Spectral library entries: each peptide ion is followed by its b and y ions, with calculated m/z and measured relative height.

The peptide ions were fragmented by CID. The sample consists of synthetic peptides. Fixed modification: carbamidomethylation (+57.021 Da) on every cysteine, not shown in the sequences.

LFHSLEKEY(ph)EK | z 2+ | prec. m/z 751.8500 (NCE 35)
[276.155]=2 = y2
[398.219]=14 = b3
[428.240]=1 = b7^2
[485.251]=6 = b4
[492.761]=1 = b8^2
[509.728]=3 = y7^2
[519.185]=32 = y3
[553.244]=3 = y8^2
[598.335]=6 = b5
[614.276]=6 = b9^2
[621.774]=100 = y9^2
[648.228]=9 = y4
[678.797]=20 = b10^2
[695.308]=15 = y10^2
[727.377]=21 = b6
[776.323]=17 = y5
[855.472]=8 = b7
[905.365]=8 = y6
[984.515]=7 = b8
[1018.449]=13 = y7
[1105.481]=33 = y8
[1227.545]=7 = b9
[1242.540]=7 = y9
[1356.587]=14 = b10

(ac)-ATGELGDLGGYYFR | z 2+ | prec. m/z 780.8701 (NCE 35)
[272.124]=2 = b3
[322.187]=19 = y2
[401.167]=25 = b4
[485.251]=65 = y3
[514.251]=24 = b5
[571.272]=12 = b6
[580.790]=2 = y10^2
[645.312]=3 = y11^2
[648.314]=25 = y4
[673.822]=4 = y12^2
[686.299]=34 = b7
[705.336]=63 = y5
[724.346]=28 = y13^2
[762.357]=100 = y6
[799.383]=46 = b8
[856.405]=39 = b9
[875.441]=23 = y7
[913.426]=23 = b10
[990.468]=18 = y8
[1047.489]=52 = y9
[1076.490]=46 = b11
[1160.573]=14 = y10
[1239.553]=25 = b12
[1386.621]=9 = b13

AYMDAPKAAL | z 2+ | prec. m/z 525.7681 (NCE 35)
[203.139]=4 = y2
[235.108]=51 = b2
[366.148]=18 = b3
[389.184]=2 = b7^2
[402.271]=3 = y4
[408.718]=55 = y8^2
[424.702]=1 = b8^2
[460.221]=20 = b9^2
[481.175]=24 = b4
[490.250]=7 = y9^2
[499.324]=85 = y5
[552.212]=44 = b5
[570.361]=28 = y6
[649.265]=2 = b6
[685.388]=80 = y7
[777.360]=3 = b7
[816.428]=100 = y8
[848.397]=11 = b8
[919.434]=44 = b9

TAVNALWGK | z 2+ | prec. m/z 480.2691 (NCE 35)
[173.092]=31 = b2
[204.134]=10 = y2
[272.160]=12 = b3
[386.203]=6 = b4
[390.214]=23 = y3
[394.227]=23 = y7^2
[429.745]=2 = y8^2
[457.241]=7 = b5
[503.298]=18 = y4
[570.325]=9 = b6
[574.335]=14 = y5
[688.378]=58 = y6
[756.404]=8 = b7
[787.446]=100 = y7
[813.425]=2 = b8
[858.483]=3 = y8

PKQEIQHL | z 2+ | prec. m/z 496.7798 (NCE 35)
[226.155]=29 = b2
[242.132]=2 = b4^2
[269.161]=23 = y2
[298.674]=2 = b5^2
[354.214]=12 = b3
[384.206]=3 = y6^2
[397.219]=10 = y3
[431.233]=100 = b7^2
[448.253]=29 = y7^2
[483.256]=11 = b4
[510.303]=12 = y4
[596.340]=16 = b5
[639.346]=18 = y5
[724.399]=23 = b6
[767.405]=53 = y6
[861.458]=7 = b7
[895.500]=8 = y7